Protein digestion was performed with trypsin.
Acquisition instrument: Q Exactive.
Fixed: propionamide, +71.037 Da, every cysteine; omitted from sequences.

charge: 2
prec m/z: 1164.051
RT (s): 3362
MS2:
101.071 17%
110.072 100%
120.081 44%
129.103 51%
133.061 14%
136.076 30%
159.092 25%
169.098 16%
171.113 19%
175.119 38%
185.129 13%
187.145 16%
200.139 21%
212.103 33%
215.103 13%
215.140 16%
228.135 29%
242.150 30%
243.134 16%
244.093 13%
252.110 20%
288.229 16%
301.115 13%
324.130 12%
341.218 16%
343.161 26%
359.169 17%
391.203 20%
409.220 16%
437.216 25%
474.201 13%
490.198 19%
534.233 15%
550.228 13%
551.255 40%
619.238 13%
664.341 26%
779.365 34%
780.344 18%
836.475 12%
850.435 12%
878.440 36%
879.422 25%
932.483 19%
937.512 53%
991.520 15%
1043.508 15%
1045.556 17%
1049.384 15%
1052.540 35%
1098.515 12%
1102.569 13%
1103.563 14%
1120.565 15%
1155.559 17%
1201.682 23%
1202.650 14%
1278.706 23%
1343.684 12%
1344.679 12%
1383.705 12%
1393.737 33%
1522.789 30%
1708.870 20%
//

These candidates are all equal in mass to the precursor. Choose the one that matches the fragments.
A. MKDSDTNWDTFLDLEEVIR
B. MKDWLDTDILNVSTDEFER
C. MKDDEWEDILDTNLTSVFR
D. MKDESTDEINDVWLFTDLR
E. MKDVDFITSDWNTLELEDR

C, that is, MKDDEWEDILDTNLTSVFR. Ion matches (b and y): 2 for A, 2 for B, 12 for C, 2 for D and 2 for E.

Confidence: 0.98
Matched peaks: 175.119 -> y1, 836.475 -> y7, 937.512 -> y8, 1052.540 -> y9, 1278.706 -> y11, 1393.737 -> y12, 1522.789 -> y13, 1708.870 -> y14, 1098.515 -> y18^2+, 490.198 -> b4, 619.238 -> b5, 1049.384 -> b8, 120.081 -> imm F, 159.092 -> imm W